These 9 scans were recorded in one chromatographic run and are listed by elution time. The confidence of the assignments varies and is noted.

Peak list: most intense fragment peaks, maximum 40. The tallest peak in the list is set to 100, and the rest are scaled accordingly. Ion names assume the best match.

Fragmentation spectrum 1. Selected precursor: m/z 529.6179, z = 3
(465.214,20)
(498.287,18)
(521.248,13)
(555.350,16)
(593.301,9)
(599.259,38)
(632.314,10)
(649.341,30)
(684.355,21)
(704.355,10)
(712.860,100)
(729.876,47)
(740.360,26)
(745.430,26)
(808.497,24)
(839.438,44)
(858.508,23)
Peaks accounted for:
465.214	internal VFW[+31.9898]
521.248	internal PTANH
593.301	y4
632.314	b6-NH3
649.341	b6
729.876	y12^2+
740.360	y5
839.438	y6
Peptide: KPTANHVVFW[+31.9898]VEK, toss-up

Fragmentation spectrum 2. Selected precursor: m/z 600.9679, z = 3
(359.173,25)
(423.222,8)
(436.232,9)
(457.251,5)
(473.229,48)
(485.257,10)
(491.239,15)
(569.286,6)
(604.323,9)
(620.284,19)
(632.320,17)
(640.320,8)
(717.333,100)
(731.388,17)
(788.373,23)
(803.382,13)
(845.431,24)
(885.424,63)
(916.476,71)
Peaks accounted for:
359.173	y5^2+
423.222	b7^2+
473.229	y3-H2O
485.257	b4
491.239	y3
620.284	y4
632.320	b5
717.333	y5
731.388	b6
788.373	y6
845.431	b7
885.424	y7
916.476	b8
Peptide: LYAHFVNAPAPEW[+15.9949]NR, likely

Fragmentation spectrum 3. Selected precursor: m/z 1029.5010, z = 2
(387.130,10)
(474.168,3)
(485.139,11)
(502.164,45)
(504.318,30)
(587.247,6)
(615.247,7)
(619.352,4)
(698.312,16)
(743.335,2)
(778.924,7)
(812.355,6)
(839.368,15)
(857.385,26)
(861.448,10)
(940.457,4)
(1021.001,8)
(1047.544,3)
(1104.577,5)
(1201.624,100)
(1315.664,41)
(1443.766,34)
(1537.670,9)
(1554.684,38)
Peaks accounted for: none made
Peptide: no reliable match

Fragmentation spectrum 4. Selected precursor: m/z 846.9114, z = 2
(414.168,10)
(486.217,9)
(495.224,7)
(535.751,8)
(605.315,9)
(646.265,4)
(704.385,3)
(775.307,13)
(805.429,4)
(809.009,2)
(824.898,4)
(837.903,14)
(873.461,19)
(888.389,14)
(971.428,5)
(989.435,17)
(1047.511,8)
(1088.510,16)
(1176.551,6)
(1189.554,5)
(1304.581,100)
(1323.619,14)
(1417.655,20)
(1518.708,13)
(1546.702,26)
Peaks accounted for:
414.168	b3
486.217	b8-H2O^2+
495.224	b8^2+
535.751	b9-H2O^2+
605.315	y5
646.265	b5
704.385	y6
775.307	b6
805.429	y7
837.903	parent-H2O^2+
888.389	b7
971.428	b8-H2O
989.435	b8
1088.510	b9
1189.554	b10
1304.581	b11
1417.655	b12
1518.708	a13
1546.702	b13
Peptide: [+27.9949]-RNDTMELTVTDIEK, toss-up / RNDT[+27.9949]MELTVTDIEK, long shot
The doubt is over which residue is modified.

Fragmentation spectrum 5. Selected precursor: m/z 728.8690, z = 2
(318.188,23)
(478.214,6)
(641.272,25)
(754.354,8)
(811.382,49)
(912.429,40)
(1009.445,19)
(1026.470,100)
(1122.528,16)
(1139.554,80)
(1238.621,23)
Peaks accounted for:
478.214	y3
641.272	y4
754.354	y5
811.382	y6
912.429	y7
1009.445	y8-NH3
1026.470	y8
1122.528	y9-NH3
1139.554	y9
1238.621	y10
Peptide: FAVLNTGIYE[+14.0157]C[+57.0215]R, likely / FAVLNTGIYEC[+57.0215]R[+14.0157], long shot
The doubt is over which residue is modified.
From protein: (thale cress) hypothetical protein (AXX17_At1g48980, A0A178W6Q7)

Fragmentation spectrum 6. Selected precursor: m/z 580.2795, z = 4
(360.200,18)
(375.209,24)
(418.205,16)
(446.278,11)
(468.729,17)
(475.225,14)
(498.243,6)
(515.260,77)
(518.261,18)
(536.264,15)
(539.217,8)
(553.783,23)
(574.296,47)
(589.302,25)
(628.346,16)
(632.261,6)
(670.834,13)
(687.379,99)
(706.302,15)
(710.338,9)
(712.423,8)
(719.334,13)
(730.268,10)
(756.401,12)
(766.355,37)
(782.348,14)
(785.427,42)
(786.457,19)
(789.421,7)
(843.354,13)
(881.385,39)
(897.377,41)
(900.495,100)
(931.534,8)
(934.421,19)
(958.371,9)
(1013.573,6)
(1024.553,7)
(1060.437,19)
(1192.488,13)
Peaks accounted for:
418.205	y4
515.260	y5
628.346	y6
632.261	b11^2+
730.268	b6
756.401	y7
843.354	b7
958.371	b8
1192.488	b10
Peptide: FKEEDGIDYAAVTVQLPGGER + an aluminium ion in place of three protons (+23.958 Da) (site open), toss-up

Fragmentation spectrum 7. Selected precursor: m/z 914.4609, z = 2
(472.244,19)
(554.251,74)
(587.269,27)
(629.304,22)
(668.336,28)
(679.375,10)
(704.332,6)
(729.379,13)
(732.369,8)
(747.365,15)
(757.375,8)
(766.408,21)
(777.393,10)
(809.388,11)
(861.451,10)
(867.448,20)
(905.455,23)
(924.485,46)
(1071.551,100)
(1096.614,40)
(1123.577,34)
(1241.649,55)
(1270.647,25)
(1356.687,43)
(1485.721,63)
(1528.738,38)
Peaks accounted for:
472.244	b4
587.269	b5
679.375	y7
729.379	a7
757.375	b7
766.408	y8
867.448	y9
905.455	parent-H2O^2+
924.485	y10
1071.551	y11
1241.649	y13
1356.687	y14
1485.721	y15
Peptide: SK[+27.9949]VEDGIFGTSGGIGFTK, long shot / [+27.9949]-SKVEDGIFGTSGGIGFTK, long shot
The doubt is over which residue is modified.

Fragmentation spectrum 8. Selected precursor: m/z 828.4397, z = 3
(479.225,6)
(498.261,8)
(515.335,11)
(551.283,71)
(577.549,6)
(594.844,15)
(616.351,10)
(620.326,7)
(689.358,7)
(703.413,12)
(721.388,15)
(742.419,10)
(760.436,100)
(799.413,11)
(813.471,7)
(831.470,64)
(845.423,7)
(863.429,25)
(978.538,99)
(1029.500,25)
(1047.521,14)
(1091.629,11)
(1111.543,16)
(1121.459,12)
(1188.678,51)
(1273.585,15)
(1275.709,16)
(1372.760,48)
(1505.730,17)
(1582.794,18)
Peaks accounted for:
515.335	y5
551.283	internal PPQLD
594.844	y12^2+
703.413	y7
742.419	y8-H2O
760.436	y8
799.413	b7
813.471	y9-H2O
831.470	y9
978.538	y10
1091.629	y11
1111.543	b10
1188.678	y12
1275.709	y13
1372.760	y14
Peptide: FTPPQLDPNTPSPIFAGSTGGLLR, very likely
Precursor error: +4.7 ppm
Bond coverage: 10 of 23
Specificity: one end was not made by the enzyme

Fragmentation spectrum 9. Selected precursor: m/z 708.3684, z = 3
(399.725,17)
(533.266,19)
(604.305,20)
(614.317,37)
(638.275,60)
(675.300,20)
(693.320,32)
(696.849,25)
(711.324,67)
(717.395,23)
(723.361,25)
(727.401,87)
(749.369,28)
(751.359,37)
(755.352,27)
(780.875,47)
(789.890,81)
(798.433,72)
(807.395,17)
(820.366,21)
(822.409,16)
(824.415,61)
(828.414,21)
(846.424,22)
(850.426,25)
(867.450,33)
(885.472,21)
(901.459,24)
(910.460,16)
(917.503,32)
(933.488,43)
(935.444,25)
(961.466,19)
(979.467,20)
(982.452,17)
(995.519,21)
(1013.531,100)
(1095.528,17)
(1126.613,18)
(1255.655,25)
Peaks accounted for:
399.725	b7^2+
614.317	b5
727.401	b6
755.352	y7
780.875	b14-H2O^2+
789.890	b14^2+
798.433	b7
846.424	b15^2+
850.426	y8-H2O
867.450	b8-H2O
885.472	b8
901.459	b16-H2O^2+
910.460	b16^2+
979.467	y9-H2O
995.519	b9-H2O
1013.531	b9
1126.613	b10
1255.655	b11
Peptide: KQLEDIASQLELGEIQLAT with an aluminium ion in place of three protons (+23.958 Da) (unlocalised), very likely
From protein: ATP synthase subunit delta, chloroplastic (ATPD, Q9SSS9)

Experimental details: Species of origin: Arabidopsis thaliana. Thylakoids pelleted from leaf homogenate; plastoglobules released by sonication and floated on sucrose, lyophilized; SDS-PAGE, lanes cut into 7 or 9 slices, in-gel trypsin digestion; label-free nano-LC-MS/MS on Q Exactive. Sample details: strain: Col-0; time: 2.5 weeks growth; medium: soil, 16 hour photoperiod. The protease used was trypsin. Mass spectrometer: Q Exactive.